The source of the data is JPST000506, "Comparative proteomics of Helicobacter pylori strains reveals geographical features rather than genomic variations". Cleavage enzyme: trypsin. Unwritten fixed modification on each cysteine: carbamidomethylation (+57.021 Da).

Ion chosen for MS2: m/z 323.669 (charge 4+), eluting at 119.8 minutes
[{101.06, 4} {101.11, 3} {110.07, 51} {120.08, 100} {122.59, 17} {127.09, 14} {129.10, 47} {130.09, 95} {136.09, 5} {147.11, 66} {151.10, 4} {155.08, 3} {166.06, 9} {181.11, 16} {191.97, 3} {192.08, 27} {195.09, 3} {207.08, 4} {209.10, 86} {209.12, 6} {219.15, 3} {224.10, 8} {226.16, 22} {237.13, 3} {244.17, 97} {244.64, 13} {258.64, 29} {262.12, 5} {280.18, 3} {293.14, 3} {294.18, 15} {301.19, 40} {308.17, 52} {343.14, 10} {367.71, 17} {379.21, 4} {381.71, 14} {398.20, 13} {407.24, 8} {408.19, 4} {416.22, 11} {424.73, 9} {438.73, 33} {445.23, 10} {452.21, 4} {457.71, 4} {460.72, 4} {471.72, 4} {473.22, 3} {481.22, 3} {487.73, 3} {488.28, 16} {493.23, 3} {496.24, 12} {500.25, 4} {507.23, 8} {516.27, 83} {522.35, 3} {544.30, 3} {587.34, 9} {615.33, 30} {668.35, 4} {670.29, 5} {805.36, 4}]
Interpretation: AHLGHVFNDGPK - 99%
PTMs: none
Molecular formula: C58H86N18O16
Monoisotopic mass: 1290.6469 Da
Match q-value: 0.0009
Neutral mass: 1290.647 Da
Ions assigned: immonium K (101.11), immonium H (110.07), immonium F (120.08), y2^2 (122.59), GP-CO internal (127.09), y1-H2O (129.10), y1-NH3 (130.09), y1 (147.11), y3^2 (151.10), GP internal (155.08), a2 (181.11), GH internal (195.09), b2 (209.10), y2-H2O (226.16), HV internal (237.13), y2 (244.17), b5^2 (258.64), FN internal (262.12), y3 (301.19), b6^2 (308.17), b4 (379.21), b7^2 (381.71), y4-H2O (398.20), LGHV internal (407.24), y4 (416.22), b8^2 (438.73), HLGH internal (445.23), b9-NH3^2 (487.73), a5 (488.28), b9^2 (496.24), b5 (516.27), a6 (587.34), b6 (615.33)